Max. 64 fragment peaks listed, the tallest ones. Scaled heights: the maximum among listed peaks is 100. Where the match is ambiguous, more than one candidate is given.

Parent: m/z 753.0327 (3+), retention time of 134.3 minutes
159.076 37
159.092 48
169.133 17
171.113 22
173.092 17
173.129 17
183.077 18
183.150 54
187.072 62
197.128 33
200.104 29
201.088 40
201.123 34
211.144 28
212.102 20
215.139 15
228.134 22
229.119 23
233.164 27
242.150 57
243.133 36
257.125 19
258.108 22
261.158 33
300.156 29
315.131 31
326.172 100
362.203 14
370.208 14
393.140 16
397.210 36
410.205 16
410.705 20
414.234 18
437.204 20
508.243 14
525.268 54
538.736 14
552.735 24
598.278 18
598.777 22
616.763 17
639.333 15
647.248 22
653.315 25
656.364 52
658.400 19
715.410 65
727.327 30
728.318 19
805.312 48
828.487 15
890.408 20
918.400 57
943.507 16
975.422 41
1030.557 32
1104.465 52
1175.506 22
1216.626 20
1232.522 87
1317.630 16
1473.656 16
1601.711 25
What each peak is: none made
Suggested sequence: unidentified

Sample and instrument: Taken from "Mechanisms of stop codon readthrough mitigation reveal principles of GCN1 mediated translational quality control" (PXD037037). Organisms in this study: Caenorhabditis elegans and Homo sapiens. Proteins were subjected to digestion with trypsin. How were the spectra acquired? On Q Exactive HF, using HCD.